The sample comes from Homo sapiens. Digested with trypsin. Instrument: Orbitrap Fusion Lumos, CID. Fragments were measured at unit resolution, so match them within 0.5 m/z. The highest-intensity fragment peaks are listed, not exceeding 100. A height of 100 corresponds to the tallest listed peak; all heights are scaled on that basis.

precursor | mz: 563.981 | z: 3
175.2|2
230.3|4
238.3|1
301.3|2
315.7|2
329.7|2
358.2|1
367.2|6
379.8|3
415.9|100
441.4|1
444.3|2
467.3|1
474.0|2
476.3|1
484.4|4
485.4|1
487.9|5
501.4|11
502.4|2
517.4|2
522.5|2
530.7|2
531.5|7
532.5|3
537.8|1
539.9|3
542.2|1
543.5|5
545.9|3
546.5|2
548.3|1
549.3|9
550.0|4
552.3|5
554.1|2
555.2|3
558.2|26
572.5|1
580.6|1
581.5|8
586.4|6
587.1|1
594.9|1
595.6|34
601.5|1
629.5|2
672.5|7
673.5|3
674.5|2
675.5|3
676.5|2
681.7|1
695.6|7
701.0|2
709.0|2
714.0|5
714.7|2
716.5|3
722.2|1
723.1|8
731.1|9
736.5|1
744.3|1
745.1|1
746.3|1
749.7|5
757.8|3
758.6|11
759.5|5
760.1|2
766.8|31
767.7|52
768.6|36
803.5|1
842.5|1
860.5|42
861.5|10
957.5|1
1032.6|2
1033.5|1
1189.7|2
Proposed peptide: (tmt)-AK(tmt)GN(deam)GSSQPGTAR
Chance of being right: 98%
Runners-up: nothing close
Mods: a TMT 6/10/11-plex tag on the N-terminus, a TMT 6/10/11-plex tag on K2 and deamidation on N4
Theoretical neutral mass: 1688.9211 Da
Backbone bonds with an ion: 10 of 12
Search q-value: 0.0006
Protein match: Ras-related protein Rab-21 (RAB21, Q9UL25)
Residues: 190-202
Organism: Homo sapiens
Measured neutral mass: 1688.921 Da
Stretches of unproven order: G3-N4, P9-G10
Fragment matches: 415.9 b4^2; 860.5 y9; 595.6 b8^2; 558.2 precursor-H2O^3; 758.6 b12^2; 501.4 y5; 861.5 y9 iso1; 723.1 b11^2; 672.5 b10^2; 531.5 b7^2; 695.6 y12^2; 586.4 b8-H2O^2; 714.0 b11-H2O^2; 487.9 b6^2; 716.5 y7; 1032.6 y11; 329.7 b2^2; 444.3 b5^2; 1189.7 b8; 502.4 y5 iso1; 1033.5 y11 iso1